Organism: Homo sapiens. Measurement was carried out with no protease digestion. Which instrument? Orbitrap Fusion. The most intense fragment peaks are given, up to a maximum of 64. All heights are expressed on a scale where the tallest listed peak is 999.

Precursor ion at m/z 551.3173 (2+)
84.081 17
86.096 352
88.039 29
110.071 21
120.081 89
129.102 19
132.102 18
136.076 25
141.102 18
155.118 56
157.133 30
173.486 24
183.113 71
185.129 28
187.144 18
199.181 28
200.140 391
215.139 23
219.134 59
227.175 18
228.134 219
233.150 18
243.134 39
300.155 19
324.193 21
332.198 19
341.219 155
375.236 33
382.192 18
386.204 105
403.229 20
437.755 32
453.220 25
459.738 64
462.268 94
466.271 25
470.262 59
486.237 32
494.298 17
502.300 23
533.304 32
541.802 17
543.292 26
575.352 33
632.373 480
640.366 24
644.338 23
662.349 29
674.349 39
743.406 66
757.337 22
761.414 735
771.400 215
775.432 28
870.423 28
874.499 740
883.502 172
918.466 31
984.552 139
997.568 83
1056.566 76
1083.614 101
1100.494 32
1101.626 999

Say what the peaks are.
86.096 = Imm-L/I, 199.181 = LL-CO internal, 200.140 = a2, 215.139 = LE-CO internal, 219.134 = y2, 227.175 = LL internal, 228.134 = b2, 243.134 = LE internal, 300.155 = LEG internal, 324.193 = b3-NH3, 341.219 = b3, 375.236 = y3, 437.755 = y8++, 462.268 = y4, 470.262 = b4, 494.298 = y9++, 575.352 = y5, 632.373 = y6, 640.366 = b6, 743.406 = y7-H2O, 761.414 = y7, 874.499 = y8, 883.502 = b8, 984.552 = b9, 1101.626 = prec

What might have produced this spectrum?
NLLEGLSRTV [0.99]

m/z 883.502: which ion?
The ion b8 gives the peak at m/z 883.502; it corresponds to the first 8 residues (NLLEGLSR), charge 1+.

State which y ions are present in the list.
y2, y3, y4, y5, y6, y7, y8 and y9.

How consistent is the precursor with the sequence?
theoretical_mz=551.3168; error=+1.0 ppm.

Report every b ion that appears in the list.
b2, b3, b4, b6, b8 and b9.